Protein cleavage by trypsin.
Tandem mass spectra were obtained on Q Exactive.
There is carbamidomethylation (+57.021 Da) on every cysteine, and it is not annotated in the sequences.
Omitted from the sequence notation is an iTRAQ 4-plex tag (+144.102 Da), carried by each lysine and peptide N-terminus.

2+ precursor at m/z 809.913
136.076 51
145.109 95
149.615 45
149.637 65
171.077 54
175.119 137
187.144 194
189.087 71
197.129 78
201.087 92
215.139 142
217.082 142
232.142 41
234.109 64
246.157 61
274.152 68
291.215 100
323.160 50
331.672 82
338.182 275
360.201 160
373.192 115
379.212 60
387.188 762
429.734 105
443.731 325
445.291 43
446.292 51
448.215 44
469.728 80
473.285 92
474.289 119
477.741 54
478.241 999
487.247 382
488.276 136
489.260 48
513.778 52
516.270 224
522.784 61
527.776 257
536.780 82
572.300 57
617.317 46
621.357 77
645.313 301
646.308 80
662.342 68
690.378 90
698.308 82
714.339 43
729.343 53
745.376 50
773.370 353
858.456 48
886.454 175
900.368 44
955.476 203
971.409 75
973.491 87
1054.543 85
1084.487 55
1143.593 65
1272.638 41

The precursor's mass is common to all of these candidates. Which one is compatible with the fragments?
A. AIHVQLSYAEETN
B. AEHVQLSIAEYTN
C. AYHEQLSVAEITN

The answer is C. Per candidate, the matched b and y ions number 1 for A, 1 for B and 13 for C.

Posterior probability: 0.99
Labelled peaks: Imm-Y 136.076, intact tag 145.109, int(IT-CO) 187.144, int(IT-H2O) 197.129, int(AE) 201.087, int(IT) 215.139, y2-NH3 217.082, y2 234.109, b2 379.212, int(SVAE) 387.188, b6(2+) 443.731, b7-H2O(2+) 478.241, b7(2+) 487.247, a3 488.276, b3 516.270, b8-H2O(2+) 527.776, b8(2+) 536.780, b9(2+) 572.300, a4 617.317, b4 645.313, a5 745.376, b5 773.370, a6 858.456, b6 886.454, b7-H2O 955.476, b7 973.491, b8-H2O 1054.543, b9 1143.593, b10 1272.638